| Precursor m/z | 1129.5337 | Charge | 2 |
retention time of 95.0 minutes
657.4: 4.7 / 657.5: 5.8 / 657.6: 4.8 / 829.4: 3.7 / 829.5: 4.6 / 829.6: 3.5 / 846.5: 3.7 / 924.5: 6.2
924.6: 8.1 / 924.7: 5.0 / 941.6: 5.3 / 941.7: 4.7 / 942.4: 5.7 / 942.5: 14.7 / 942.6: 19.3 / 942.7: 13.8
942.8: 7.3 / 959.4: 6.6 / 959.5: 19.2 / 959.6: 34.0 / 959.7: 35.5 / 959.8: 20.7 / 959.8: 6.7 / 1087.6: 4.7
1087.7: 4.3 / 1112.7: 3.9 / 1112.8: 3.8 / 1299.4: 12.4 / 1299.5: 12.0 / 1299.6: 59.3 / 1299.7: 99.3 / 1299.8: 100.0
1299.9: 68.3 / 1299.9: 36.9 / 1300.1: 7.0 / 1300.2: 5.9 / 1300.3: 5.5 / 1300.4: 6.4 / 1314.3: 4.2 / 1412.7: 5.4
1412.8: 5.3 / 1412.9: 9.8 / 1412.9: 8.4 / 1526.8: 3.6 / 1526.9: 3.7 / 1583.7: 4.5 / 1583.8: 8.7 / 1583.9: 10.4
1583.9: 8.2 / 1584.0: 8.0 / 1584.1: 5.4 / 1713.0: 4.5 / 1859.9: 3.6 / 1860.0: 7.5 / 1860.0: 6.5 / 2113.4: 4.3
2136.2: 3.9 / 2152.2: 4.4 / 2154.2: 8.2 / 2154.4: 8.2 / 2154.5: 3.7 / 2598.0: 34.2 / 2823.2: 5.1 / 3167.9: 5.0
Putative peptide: SPTIFEGNIPDEWDGLDAGPK
Reliability: highly likely, 90%
Chemical formula: C101H148N24O35; Monoisotopic mass: 2257.0539 Da; Precursor mass error: -0.5 ppm; Share of listed intensity explained: 25%; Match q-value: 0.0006; From protein: Phosphoglycerate kinase (pgk, P62415); Residues: 286-306; Precursor neutral mass: 2257.053 Da; Termini: one end was not made by the enzyme; Stretches of unproven order: S1-I4, P10-D11, E12-K21
What each peak is: 829.5: b8-NH3, 846.5: b8, 942.6: b9-NH3, 959.7: b9, 1087.6: y10, 1299.8: y12, 1412.9: y13, 1526.9: y14, 1583.9: y15, 1713.0: y16, 1860.0: y17, 2154.2: y20-NH3

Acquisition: Organisms in this study: Mycoplasmoides genitalium G37 and Mycoplasma mycoides subsp. capri str. GM12. Experimental condition: strain: JCVI-Syn3A; material: membrane-enriched cell fraction; genotype: synthetic minimal genome; medium: SP4 medium with 3 mg/mL maltose; time: stationary phase; extract: trypsin/Lys-C digest, C18 cleanup. Digestion: trypsin. Measurements were performed with LTQ Orbitrap Velos Pro as the instrument. MS2 resolution: low (0.5 m/z tolerance).